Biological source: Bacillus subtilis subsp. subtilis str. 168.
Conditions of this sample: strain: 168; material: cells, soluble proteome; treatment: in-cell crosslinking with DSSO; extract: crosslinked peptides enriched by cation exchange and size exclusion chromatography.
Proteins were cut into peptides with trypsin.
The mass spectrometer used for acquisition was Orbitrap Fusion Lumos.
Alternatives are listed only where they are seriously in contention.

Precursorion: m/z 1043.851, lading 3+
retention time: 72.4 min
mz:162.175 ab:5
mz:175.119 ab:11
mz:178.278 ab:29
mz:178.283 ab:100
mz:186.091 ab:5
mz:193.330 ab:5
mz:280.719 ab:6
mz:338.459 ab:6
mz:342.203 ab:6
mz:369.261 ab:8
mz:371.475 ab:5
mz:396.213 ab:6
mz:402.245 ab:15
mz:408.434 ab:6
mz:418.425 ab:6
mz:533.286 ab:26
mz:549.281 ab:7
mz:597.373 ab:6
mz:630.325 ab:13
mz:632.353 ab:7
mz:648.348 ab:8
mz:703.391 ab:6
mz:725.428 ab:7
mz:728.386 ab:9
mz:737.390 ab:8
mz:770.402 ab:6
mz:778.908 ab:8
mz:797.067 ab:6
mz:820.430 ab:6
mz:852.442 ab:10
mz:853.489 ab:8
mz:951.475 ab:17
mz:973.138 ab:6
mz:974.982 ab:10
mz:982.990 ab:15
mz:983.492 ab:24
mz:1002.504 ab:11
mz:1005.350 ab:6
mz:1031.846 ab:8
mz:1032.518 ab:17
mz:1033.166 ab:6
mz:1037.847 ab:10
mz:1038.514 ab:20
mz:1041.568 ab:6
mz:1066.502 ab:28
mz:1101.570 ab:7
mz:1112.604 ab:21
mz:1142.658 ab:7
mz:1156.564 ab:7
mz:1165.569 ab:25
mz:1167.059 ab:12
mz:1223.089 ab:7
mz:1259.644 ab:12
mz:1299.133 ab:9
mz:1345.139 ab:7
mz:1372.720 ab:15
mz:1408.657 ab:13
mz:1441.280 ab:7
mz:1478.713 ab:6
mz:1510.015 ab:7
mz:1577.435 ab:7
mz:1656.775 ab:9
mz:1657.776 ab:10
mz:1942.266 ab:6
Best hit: RLVEVQQTSAM(ox)LTTFNEVDM(ox)TAVMNLR
Posterior probability: 85%
Lower-ranked matches: RLVEVQQTSAM(ox)LTTFNEVDMTAVM(ox)NLR (confidence 15%)
The site of the modification is ambiguous.
Modifications: oxidation on M11 and oxidation on M20; Molecular formula: C131H221N37O45S3; Share of listed intensity explained: 55%; Bonds covered: 18 of 26; Protein's organism: Bacillus subtilis; Precursor neutral mass: 3128.531 Da
Identified fragments (first sequence): 1066.50 = y9, 533.29 = y4, 1165.57 = y10, 983.49 = b17^2+i, 1112.60 = b10, 1032.52 = b18^2, 951.48 = y8, 1372.72 = b12, 982.99 = b17^2, 402.25 = y3, 630.33 = b11^2, 1408.66 = y12, 1259.64 = b11, 1002.50 = y9-CH4SO, 175.12 = y1, 1657.78 = y14+i, 1037.85 = parent-H2O^3, 852.44 = b15-H2O^2, 1299.13 = b23^2, 728.39 = b13-H2O^2, 1656.78 = y14, 778.91 = b14-H2O^2, 369.26 = b3, 853.49 = b7, 737.39 = b13^2, 1101.57 = y10-CH4SO, 725.43 = b6, 632.35 = y5, 1478.71 = y26-NH3^2, 597.37 = b5, 703.39 = y6, 1041.57 = b9, 342.20 = internal-LVE